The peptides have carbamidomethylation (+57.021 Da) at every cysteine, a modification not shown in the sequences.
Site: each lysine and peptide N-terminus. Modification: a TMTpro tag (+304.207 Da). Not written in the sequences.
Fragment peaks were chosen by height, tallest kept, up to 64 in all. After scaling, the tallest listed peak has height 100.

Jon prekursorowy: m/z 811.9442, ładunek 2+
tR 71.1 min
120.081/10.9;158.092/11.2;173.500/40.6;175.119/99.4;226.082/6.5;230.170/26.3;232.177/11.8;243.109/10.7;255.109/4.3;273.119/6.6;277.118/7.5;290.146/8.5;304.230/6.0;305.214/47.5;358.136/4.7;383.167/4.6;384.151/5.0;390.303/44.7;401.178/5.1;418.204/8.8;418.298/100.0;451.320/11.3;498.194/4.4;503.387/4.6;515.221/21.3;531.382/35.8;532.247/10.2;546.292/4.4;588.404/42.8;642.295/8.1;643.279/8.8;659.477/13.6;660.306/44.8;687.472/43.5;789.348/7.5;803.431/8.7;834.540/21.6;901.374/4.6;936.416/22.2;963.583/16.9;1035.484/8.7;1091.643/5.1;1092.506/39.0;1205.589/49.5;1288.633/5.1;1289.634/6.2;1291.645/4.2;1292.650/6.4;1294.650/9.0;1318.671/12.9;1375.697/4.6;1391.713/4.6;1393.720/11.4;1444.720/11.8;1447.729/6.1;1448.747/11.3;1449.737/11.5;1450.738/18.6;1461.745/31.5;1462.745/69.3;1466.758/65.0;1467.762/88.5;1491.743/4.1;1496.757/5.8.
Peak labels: 175.119: y1 +R; 290.146: y2 +D; 418.204: y3 +Q; 532.247: y4 +N; 660.306: y5 +Q; 789.348: y6 +E; 936.416: y7 +F; 1035.484: y8 +V; 1092.506: y9 +G; 1205.589: y10 +L; 418.298: b1 +L; 531.382: b2 +L; 588.404: b3 +G; 687.472: b4 +V; 834.540: b5 +F; 963.583: b6 +E; 1091.643: b7 +Q; 158.092: y1-NH3; 273.119: y2-NH3; 401.178: y3-NH3; 515.221: y4-NH3; 642.295: y5-H2O; 643.279: y5-NH3; 390.303: a1; 503.387: a2; 659.477: a4; 803.431: precursor-NH3²⁺; 243.109: internal QN; 277.118: internal FE; 358.136: internal NQD; 120.081: immonium F; 305.214: cleaved tag
Hits:
1) LLGVFEQNQDR: 99%
Molecular formula: C65[13C]7H116N18[15N]2O22 | Theoretical neutral mass: 1621.8749 Da | Bonds covered: 10 of 10 | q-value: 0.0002 | Source protein: Diphosphoinositol polyphosphate phosphohydrolase 3-alpha (Nudt11, D3ZYH3) | Position in protein: 79-89 | Observed mass: 1621.874 Da | Order not fixed by the main ion series: none

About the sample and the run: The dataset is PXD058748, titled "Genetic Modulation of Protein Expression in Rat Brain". Sample: Rattus norvegicus. Protease: trypsin. Fragmentation: HCD; instrument: Orbitrap Fusion.